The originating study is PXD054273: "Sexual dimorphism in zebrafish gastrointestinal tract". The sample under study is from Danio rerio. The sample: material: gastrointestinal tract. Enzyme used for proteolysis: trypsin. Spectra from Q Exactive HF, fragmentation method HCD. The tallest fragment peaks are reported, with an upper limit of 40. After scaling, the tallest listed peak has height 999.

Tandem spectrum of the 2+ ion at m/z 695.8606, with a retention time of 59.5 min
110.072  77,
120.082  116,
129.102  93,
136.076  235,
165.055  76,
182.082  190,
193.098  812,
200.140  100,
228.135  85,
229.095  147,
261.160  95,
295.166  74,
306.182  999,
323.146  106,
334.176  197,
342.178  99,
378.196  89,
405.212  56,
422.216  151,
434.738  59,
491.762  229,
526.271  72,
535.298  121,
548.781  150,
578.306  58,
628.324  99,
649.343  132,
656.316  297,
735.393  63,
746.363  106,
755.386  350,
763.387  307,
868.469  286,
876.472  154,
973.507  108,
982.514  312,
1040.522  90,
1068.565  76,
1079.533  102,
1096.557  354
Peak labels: y_1 +Y at 182.082, y_2 +L at 295.166, b_2 +(+57.02)-YI at 334.176, b_3 +A at 405.212, b_5 +NH at 656.316, b_6 +V at 755.386, b_6 2+ at 378.196, b_7 +L at 868.469, b_7 2+ at 434.738, b_8 +N at 982.514, b_8 2+ at 491.762, b_9 +N at 1096.557, b_9 2+ at 548.781, y_9-NH3 at 1040.522, b_9-NH3 at 1079.533, a_1 at 193.098, a_2 at 306.182, a_5 at 628.324, a_9 at 1068.565, internal-LN-CO at 200.140, internal-LN at 228.135, internal-NN at 229.095, internal-ANH at 323.146, internal-LNN at 342.178, internal-ANHV at 422.216, H immonium at 110.072, Y immonium at 136.076
Top candidate: (+57.02)-YIANHVLNNLY [60%]
Neutral mass: 1389.707 Da